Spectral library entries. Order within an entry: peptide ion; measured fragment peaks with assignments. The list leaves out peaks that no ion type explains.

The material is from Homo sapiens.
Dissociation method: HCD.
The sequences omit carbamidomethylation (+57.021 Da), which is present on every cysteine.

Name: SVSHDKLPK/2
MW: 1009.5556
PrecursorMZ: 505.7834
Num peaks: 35
110.071 16 immonium H
129.102 42 y1-18
130.086 9 y1-17
147.113 19 y1
159.112 100 a2
187.107 30 b2
197.103 4 int SH-28
225.098 31 int SH
226.154 43 y2-18
244.165 80 y2
253.092 8 int HD
274.139 4 b3
322.113 6 int SHD-18
340.124 18 int SHD
357.211 5 int DKL
357.250 8 y3
360.213 9 y6-18^2+
369.218 12 y6^2+
381.186 5 int HDK
383.202 5 a4
393.186 5 b4-18
403.728 19 y7-18^2+
411.198 5 b4
412.734 40 y7^2+
468.219 20 int SHDK
485.344 13 y4
494.270 10 int HDKL
496.778 7 precursor-18^2+
526.224 20 b5
600.371 17 y5
654.319 16 b6
737.422 9 y6
749.393 38 b7-18
767.403 22 b7
824.459 32 y7
Conf.: 99%

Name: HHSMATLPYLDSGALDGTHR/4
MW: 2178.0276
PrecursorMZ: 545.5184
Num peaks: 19
110.072 34 immonium H
136.077 100 immonium Y
175.121 37 y1
275.127 46 b2
286.142 20 int LDG
457.232 25 y9^2+
467.899 25 y13^3+
470.252 81 y4
489.238 31 int PYLD
493.203 18 b4
571.296 39 y11^2+
585.278 65 y5
647.279 22 b6-18
652.818 19 y12^2+
701.349 53 y13^2+
826.421 42 y8
913.459 42 y9
1028.479 46 y10
1141.577 30 y11
Conf.: 99%